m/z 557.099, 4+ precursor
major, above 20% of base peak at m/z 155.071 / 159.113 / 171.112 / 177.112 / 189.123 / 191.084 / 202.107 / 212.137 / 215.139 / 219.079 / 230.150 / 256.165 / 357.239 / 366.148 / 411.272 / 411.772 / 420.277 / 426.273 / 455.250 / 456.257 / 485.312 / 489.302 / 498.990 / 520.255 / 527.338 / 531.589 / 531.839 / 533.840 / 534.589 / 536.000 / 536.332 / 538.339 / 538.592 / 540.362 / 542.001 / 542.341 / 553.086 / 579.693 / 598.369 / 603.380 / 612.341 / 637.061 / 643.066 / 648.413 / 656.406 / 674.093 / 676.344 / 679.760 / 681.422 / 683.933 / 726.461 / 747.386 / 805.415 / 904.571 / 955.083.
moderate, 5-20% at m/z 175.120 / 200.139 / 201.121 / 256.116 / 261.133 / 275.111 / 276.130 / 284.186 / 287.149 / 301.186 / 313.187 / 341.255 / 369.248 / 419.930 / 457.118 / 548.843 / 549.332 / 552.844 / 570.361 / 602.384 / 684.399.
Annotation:
mz,ion
189.12,y2
159.11,y3 2+
489.30,y5
602.38,y6
419.93,y12 3+
527.34,b5
598.37,b6
726.46,b7
420.28,b8 2+
548.84,b10 2+
648.41,b12 2+
683.93,b13 2+
498.99,b14 3+
542.00,b15 3+
579.69,b16 3+
904.57,b17 2+
603.38,b17 3+
955.08,b18 2+
637.06,b18 3+
679.76,b19 3+
171.11,y2-H2O
201.12,y4-NH3 2+
411.27,b8-H2O 2+
230.15,a3
552.84,p-NH3 4+
301.19,int(ATK)
Candidate sequences:
1. SVARIAKLEKAKAKELATKLG	0.99
Modifications: none
Monoisotopic mass: 2224.3631 Da
Explained intensity: 34%
Cleavages seen: 14 of 20
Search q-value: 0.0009
Protein: Large ribosomal subunit protein eL8 (RPL7A, P62424)
Position in protein: 246-266
Species: Homo sapiens
Measured neutral mass: 2224.367 Da
Order not fixed by the main ion series: S1-I5, A11-K12, L20-G21

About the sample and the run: The material is from Homo sapiens. Recorded for this sample: material: EBV-transformed B cell line, HLA-DQ peptidome. Digestion enzyme: none used. The instrument in this experiment was Q Exactive; ions were fragmented by HCD.